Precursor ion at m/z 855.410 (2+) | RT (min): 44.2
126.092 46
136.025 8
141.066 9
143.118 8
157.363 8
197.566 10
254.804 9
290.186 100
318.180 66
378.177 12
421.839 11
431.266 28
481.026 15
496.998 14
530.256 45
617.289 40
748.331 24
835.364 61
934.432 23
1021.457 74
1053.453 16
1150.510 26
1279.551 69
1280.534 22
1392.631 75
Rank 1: (+42.01)-KFLEESVSMSPEER [probable]
Modified residues: acetylation on the N-terminus
Formula: C73H116N18O27S
Share of listed intensity explained: 78%
Bonds covered: 9 of 13
Organism: Homo sapiens
Ions assigned:
143.118: a1
290.186: a2
318.180: b2
431.266: b3
530.256: y4
617.289: y5
748.331: y6
835.364: y7
934.432: y8
1021.457: y9
1150.510: y10
1279.551: y11
1392.631: y12

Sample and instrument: The material is from Homo sapiens. Enzyme: trypsin. MS/MS fragmentation: HCD.